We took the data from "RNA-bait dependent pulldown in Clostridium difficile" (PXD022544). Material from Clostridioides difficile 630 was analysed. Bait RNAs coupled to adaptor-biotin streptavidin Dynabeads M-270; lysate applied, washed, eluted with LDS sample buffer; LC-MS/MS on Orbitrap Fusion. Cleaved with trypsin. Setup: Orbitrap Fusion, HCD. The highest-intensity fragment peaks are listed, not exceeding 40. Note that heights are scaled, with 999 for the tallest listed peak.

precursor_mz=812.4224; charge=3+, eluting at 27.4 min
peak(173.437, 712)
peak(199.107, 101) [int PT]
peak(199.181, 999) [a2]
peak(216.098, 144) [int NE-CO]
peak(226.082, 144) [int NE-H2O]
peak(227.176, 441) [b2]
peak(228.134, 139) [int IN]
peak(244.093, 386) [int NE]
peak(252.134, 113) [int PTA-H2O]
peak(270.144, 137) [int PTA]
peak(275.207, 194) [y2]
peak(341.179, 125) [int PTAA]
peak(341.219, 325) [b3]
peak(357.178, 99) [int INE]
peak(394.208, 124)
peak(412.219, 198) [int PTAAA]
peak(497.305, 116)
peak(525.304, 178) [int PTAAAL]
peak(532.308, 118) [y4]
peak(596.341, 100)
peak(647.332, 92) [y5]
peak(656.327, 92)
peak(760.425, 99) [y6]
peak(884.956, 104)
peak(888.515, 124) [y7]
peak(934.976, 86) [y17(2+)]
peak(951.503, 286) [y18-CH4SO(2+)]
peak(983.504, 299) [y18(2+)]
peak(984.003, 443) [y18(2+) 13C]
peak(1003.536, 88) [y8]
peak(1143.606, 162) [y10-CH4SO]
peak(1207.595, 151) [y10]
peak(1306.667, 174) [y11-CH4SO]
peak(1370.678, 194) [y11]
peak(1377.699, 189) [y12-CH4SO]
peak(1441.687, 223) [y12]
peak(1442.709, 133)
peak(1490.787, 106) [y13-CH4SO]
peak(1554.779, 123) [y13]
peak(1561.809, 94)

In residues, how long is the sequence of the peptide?
Peptide length = 22 residues.

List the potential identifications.
IINEPTAAALAYGM(ox)DKLDQEKK
ID confidence: secure, 99%

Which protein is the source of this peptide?
Chaperone protein DnaK (dnaK, Q182E8), residues 144 to 165.

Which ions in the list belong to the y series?
y2, y4, y5, y6, y7, y8, y10, y11, y12, y13, y17 and y18.